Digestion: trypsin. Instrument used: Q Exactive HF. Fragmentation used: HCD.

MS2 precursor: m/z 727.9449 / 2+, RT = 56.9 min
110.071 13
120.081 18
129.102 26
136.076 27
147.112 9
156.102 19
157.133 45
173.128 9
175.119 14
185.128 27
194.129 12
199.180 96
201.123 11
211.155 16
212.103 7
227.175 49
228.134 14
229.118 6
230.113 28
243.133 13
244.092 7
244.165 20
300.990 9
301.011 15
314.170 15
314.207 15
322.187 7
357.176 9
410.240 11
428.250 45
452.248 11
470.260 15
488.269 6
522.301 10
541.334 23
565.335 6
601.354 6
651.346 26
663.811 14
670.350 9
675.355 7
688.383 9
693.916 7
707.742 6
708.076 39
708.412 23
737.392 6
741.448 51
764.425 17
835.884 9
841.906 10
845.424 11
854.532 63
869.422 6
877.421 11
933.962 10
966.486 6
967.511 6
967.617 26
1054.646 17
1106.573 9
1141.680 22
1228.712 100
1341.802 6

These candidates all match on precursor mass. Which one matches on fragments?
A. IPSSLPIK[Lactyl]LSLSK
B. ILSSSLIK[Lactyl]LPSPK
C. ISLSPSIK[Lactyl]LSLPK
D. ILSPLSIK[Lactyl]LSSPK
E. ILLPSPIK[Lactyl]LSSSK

It is B, ILSSSLIK[Lactyl]LPSPK. Count the b and y ions that match: 2 for A, 15 for B, 7 for C, 7 for D and 4 for E.

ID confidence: 0.90
Annotated peaks:
1228.712 y11
199.180 a2
854.532 y7
741.448 y6
227.175 b2
428.250 y4
967.617 y8
129.102 y1-H2O
541.334 y5
1141.680 y10
244.165 y2
1054.646 y9
470.260 b5-H2O
314.170 y3-NH3
314.207 b3
410.240 y4-H2O
201.123 int(LS)
147.112 y1
173.128 int(LS-CO)
1341.802 y12
488.269 b5
601.354 b6